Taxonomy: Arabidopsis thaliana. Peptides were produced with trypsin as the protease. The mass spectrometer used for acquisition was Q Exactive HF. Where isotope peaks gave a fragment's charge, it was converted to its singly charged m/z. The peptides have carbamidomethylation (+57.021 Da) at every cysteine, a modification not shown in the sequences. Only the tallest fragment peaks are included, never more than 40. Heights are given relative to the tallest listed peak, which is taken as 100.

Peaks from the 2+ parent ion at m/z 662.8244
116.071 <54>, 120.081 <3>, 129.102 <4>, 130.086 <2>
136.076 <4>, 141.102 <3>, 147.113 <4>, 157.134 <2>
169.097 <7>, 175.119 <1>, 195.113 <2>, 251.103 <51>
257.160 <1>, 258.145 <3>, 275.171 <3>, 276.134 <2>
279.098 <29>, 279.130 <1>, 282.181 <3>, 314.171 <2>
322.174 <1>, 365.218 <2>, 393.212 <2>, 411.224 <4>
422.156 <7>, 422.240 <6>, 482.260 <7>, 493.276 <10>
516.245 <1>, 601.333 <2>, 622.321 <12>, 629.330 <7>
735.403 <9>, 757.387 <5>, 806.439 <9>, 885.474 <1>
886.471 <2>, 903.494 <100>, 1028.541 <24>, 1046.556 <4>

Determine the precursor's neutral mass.
1323.634 Da = 2 × (m/z − 1.00728).

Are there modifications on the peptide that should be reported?
Yes. What should be reported: methylation on E3.

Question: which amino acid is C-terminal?
The residue is lysine (K).

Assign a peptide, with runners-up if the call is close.
- DYE(me)PAIEAFQK (highly likely)

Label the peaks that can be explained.
y8: 903.494
a2: 251.103
b2: 279.098
y9-H2O: 1028.541
y5: 622.321
y4: 493.276
y7: 806.439
y6: 735.403
b3: 422.156
internal PAIEAF: 629.330
internal PA: 169.097
internal PAIEA: 482.260
y3: 422.240
y1-H2O: 129.102
internal PAIE: 411.224
y1: 147.113
Imm-Y: 136.076
y9: 1046.556
Imm-F: 120.081
internal PAI: 282.181
internal PA-CO: 141.102
y2: 275.171
y2-NH3: 258.145
y8-NH3: 886.471
internal AIE: 314.171
internal FQ: 276.134
y1-NH3: 130.086
y2-H2O: 257.160

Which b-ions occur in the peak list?
b2 and b3.

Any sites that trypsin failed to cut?
Zero.